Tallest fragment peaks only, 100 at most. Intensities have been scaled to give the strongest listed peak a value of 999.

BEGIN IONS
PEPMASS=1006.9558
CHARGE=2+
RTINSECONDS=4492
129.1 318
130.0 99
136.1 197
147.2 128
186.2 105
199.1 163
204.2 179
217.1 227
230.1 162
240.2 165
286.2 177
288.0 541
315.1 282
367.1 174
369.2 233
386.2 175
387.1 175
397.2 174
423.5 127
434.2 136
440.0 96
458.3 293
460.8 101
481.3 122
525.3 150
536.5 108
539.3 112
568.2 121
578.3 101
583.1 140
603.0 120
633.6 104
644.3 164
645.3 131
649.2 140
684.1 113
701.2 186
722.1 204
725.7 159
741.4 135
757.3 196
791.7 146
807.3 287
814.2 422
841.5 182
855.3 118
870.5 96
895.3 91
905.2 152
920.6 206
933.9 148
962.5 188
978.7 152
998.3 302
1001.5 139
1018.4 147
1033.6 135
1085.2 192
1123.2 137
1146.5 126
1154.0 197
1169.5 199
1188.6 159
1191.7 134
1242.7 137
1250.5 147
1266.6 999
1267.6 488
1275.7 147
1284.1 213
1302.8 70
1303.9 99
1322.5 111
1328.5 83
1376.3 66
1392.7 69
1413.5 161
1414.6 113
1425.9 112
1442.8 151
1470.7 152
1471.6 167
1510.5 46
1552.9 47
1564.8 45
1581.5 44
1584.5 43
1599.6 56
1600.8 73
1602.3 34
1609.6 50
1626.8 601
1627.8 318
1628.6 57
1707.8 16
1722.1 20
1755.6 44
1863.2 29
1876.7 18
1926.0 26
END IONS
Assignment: QEGVEGFPTFNYYNYGK, 99%
Theoretical neutral mass: 2011.8952 Da
Error: +0.9 ppm
Matched intensity: 34%
Bonds covered: 11 of 16
Observed mass: 2011.897 Da
Peak assignments:
129.1: y1-H2O
136.1: imm. Y
147.2: y1
186.2: y2-H2O
204.2: y2
230.1: a2
315.1: b3
367.1: y3
386.2: a4
397.2: b4-NH3
481.3: y4
525.3: b5-H2O
583.1: b6-NH3
644.3: y5
807.3: y6
998.3: parent-H2O^2+
1169.5: y9
1188.6: b11-H2O
1266.6: y10
1267.6: y10 iso1
1413.5: y11
1414.6: y11 iso1
1470.7: y12
1471.6: y12 iso1

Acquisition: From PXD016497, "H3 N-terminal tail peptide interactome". Sample species: Xenopus laevis. The sample: material: egg extract; extract: biotinylated H3.3 N-terminal tail peptide pull-down, streptavidin beads. The proteins were cleaved with trypsin. Which instrument and fragmentation? Orbitrap Fusion and HCD. Fragment masses are of low resolution, good to about 0.5 m/z.